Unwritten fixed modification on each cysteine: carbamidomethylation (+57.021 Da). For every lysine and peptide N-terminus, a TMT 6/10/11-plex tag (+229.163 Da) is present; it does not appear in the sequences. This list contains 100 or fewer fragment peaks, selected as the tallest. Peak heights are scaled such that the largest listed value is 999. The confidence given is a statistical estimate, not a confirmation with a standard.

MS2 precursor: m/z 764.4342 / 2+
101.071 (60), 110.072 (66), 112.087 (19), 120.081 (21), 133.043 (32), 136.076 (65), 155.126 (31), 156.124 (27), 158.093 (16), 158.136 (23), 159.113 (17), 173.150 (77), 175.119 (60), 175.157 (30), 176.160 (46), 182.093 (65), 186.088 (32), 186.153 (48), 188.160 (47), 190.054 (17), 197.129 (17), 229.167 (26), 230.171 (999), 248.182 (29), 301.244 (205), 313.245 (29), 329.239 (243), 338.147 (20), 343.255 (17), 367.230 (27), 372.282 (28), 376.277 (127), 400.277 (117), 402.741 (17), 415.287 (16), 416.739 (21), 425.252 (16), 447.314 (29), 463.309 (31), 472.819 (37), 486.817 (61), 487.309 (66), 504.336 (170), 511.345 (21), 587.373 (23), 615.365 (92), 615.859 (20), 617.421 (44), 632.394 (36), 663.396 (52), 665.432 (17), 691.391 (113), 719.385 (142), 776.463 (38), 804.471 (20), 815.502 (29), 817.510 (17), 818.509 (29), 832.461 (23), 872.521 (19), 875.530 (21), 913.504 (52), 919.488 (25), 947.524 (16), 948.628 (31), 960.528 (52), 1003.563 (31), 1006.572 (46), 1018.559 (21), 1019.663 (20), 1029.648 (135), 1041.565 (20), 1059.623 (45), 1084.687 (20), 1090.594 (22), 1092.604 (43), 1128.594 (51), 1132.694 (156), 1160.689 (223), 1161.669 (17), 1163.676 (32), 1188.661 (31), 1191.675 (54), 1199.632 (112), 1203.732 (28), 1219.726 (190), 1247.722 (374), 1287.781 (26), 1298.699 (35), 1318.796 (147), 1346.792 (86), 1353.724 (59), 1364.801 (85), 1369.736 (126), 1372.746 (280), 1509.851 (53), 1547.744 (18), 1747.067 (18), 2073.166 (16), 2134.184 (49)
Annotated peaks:
913.504 → y6
1041.565 → y7
1128.594 → y8
1199.632 → y9
329.239 → b1
400.277 → b2
487.309 → b3
615.365 → b4
486.817 → b5(2+)
1029.648 → b6
1160.689 → b7
1247.722 → b8
1346.792 → b9
301.244 → a1
372.282 → a2
587.373 → a4
1132.694 → a7
1219.726 → a8
1318.796 → a9
101.071 → immonium Q
136.076 → immonium Y
230.171 → tag ion
Match: VASQKGMSVY
Confidence: 0.99
Alternative assignments: none in contention
Precursor mass error: +0.4 ppm
Matched intensity: 52%
Bonds covered: 9 of 9
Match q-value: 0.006
Neutral mass: 1526.854 Da

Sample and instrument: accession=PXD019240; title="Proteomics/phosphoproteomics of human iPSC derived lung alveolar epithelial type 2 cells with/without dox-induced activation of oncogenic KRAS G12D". Sample source (organism): Homo sapiens. Experimental condition: strain: iPSC line with NKX2-1 GFP and SFTPC tdTomato reporters; material: iPSC-derived alveolar epithelial type 2 cells; genotype: doxycycline-inducible KRAS G12D in AAVS1; extract: whole proteome; tmt mix: doxycycline vs vehicle. Proteins were subjected to digestion with trypsin. Spectrometer: Q Exactive HF-X. Fragments with a clear isotope pattern were recalculated as singly charged ions.